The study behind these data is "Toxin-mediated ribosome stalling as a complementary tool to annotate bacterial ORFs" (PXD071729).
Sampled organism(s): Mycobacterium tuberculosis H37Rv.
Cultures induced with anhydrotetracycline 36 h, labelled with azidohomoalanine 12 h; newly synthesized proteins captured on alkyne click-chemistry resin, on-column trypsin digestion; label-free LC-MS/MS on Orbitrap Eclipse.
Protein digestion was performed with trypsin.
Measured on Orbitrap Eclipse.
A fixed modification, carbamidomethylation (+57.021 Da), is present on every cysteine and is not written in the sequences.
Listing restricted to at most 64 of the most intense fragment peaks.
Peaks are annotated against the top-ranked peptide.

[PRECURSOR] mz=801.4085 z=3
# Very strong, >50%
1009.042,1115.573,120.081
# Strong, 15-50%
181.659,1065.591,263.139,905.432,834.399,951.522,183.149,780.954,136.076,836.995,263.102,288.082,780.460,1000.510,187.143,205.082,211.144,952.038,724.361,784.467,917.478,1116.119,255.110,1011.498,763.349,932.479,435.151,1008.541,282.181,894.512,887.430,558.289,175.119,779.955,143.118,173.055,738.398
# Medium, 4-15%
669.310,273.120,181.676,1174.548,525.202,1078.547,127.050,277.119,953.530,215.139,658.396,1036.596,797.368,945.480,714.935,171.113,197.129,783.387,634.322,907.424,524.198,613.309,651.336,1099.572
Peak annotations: 175.119 y1 +R | 634.322 y6 | 763.349 y7 +E | 834.399 y8 +A | 905.432 y9 +A | 1115.573 y11 +PI | 558.289 y11²⁺ | 215.139 b2 +TL | 783.387 b7 | 1011.498 b9 +EV | 1174.548 b10 +Y | 887.430 y9-H2O | 1000.510 y10-H2O | 197.129 b2-H2O | 651.336 b6-NH3 | 187.143 a2 | 282.181 int PIA | 669.310 int PVEDEV | 136.076 Imm-Y
Putative peptide: TLQPVEDEVYLPIAAETEAASR, probability 0.90
Mods: none
Calculated mass: 2401.2013 Da
Intensity explained: 30%
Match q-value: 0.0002
Observed mass: 2401.204 Da